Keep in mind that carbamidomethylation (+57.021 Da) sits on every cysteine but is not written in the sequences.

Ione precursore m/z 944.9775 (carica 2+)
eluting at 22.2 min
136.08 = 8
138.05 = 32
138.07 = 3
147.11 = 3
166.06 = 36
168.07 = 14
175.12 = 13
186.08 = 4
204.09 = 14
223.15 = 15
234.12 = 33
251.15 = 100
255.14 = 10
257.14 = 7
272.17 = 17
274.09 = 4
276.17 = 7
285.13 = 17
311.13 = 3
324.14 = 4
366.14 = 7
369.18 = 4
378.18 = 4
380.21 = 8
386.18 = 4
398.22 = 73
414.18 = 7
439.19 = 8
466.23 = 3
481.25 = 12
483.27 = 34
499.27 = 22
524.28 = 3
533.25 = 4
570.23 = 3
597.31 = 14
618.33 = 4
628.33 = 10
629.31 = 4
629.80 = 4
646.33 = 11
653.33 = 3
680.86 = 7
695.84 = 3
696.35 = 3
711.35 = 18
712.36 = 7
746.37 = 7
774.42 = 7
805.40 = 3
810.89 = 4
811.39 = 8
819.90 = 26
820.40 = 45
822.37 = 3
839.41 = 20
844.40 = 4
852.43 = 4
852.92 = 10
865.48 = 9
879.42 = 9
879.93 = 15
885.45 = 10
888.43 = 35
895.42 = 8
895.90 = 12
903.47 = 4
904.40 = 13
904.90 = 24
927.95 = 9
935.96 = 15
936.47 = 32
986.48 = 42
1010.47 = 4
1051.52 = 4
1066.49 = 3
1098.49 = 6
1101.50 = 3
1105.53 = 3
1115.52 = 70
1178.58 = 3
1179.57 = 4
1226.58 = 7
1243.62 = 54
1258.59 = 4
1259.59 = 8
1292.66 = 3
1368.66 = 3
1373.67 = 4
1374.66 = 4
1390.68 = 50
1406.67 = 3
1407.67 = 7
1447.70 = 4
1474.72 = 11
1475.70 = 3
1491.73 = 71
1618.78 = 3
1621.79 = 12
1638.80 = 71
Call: IHFTFKEFQNNPNPR
Match confidence: 99%
Molecular formula: C87H125N25O23
Theoretical neutral mass: 1887.9380 Da
Bond coverage: 13 of 14
Protein: Integrin alpha-M (ITGAM, P11215)
Species: Homo sapiens
Precursor neutral mass: 1887.940 Da
Order not fixed by the main ion series: P12-N13
Assigned peaks: {"y1": 175.12, "a2": 223.15, "b2": 251.15, "y2-NH3": 255.14, "internal HF-CO": 257.14, "y2": 272.17, "internal FK": 276.17, "internal HF": 285.13, "y3-NH3": 369.18, "b3-H2O": 380.21, "internal HFT": 386.18, "b3": 398.22, "b4-H2O": 481.25, "y4": 483.27, "b4": 499.27, "internal HFTF": 533.25, "y5": 597.31, "b5-H2O": 628.33, "b5": 646.33, "y11++": 695.84, "y11++ iso1": 696.35, "y6": 711.35, "y12++": 746.37, "b6": 774.42, "y13-H2O++": 810.89, "y13-NH3++": 811.39, "y13++": 819.90, "y13++ iso1": 820.40, "y7": 839.41, "y14-H2O++": 879.42, "y14-NH3++": 879.93, "b7-H2O": 885.45, "y14++": 888.43, "b7": 903.47, "p-H2O++": 935.96, "p-NH3++": 936.47, "y8": 986.48, "y9-NH3": 1098.49, "y9": 1115.52, "y10-NH3": 1226.58, "y10": 1243.62, "y11-NH3": 1373.67, "y11-NH3 iso1": 1374.66, "y11": 1390.68, "b11": 1406.67, "y12-NH3": 1474.72, "y12": 1491.73, "y13": 1638.80}

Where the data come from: This sample is of Homo sapiens origin. Conditions of this sample: material: extracellular vesicles from monocyte-derived macrophages. Proteins were cut into peptides with trypsin. Precursors were fragmented using HCD.